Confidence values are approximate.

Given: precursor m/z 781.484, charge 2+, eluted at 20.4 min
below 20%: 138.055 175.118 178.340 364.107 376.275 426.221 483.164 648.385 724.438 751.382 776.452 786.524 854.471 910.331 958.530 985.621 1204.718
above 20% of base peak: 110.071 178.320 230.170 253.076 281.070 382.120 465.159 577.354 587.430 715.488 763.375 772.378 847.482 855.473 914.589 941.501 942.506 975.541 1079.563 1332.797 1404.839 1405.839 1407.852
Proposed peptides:
1) [TMT6plex]-K[TMT6plex]QAQAGGSK[TMT6plex]	0.99
PTMs: a TMT 6/10/11-plex tag on the N-terminus, a TMT 6/10/11-plex tag on K1 and a TMT 6/10/11-plex tag on K9
Elemental formula: C59[13C]12H123N16[15N]3O19
Calculated monoisotopic mass: 1560.9556 Da
Explained intensity: 28%
Backbone bonds with an ion: 6 of 8
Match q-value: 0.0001
Protein match: Zinc finger CCCH domain-containing protein 15 (ZC3H15, Q8WU90)
Location: 5-13
Precursor neutral mass: 1560.953 Da
Order not shown by the fragments: G6-S8
Matched peaks:
m/z 230.17: whole tag
m/z 376.28: y1
m/z 577.35: y4
m/z 587.43: b1
m/z 648.39: y5
m/z 715.49: b2
m/z 776.45: y6
m/z 786.52: b3
m/z 847.48: y7
m/z 914.59: b4
m/z 958.53: y8-NH3
m/z 975.54: y8
m/z 985.62: b5

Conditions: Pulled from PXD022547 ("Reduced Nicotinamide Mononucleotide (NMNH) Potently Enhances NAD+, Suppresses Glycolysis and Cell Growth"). Sampled organism(s): Homo sapiens. Recorded for this sample: material: cultured cells. enzyme=trypsin. Spectra were acquired by HCD fragmentation; the instrument was Orbitrap Fusion Lumos.